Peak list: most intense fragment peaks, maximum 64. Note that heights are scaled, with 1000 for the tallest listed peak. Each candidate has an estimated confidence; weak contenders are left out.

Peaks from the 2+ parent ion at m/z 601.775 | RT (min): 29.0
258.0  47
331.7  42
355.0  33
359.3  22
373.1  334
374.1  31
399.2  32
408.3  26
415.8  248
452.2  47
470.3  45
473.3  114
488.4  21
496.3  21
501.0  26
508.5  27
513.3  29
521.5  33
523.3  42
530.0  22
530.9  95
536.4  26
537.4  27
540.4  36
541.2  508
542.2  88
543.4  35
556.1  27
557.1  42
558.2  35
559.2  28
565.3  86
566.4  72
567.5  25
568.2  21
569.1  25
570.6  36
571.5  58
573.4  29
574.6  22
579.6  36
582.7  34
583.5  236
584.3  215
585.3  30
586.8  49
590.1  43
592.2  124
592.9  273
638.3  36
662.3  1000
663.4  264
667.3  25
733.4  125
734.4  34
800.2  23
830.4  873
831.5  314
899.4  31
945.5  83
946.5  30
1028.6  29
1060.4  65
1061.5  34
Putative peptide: AADDPAPGGFER, 99%
Mods: none
Calculated monoisotopic mass: 1201.5364 Da
Bonds covered: 8 of 11
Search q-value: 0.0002
From protein: Anthranilate synthase component 1 (trpE, P33975)
Residues: 228-239
Taxon: Haloferax volcanii
Neutral mass: 1201.535 Da
Order not fixed by the main ion series: G8-F10
Marked peaks:
- y6, 662.3
- y8, 830.4
- b6, 541.2
- b4, 373.1
- y8+i, 831.5
- parent-H2O(2+), 592.9
- y6+i, 663.4
- y8(2+), 415.8
- y7, 733.4
- y9(2+), 473.3
- y10(2+), 530.9
- b6+i, 542.2
- y5, 565.3
- y9, 945.5
- y10, 1060.4
- b5-H2O, 452.2
- b3, 258.0
- b5, 470.3
- b6-H2O, 523.3
- b7, 638.3
- y10+i, 1061.5
- b10, 899.4
- b4+i, 374.1
- y9+i, 946.5
- b11, 1028.6
- a6, 513.3
- a8, 667.3

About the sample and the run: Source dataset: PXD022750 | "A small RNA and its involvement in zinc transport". Species of origin: Haloferax volcanii. Experimental condition: strain: H66; genotype: wild type; material: cells; extract: cytosolic fraction; medium: Hv-Ca medium with uracil; time: exponential phase (OD650 0.6-0.74). The proteins underwent trypsin digestion. Spectra were recorded on LTQ Orbitrap Velos using CID fragmentation. The fragment scans are low resolution (about ±0.5 m/z).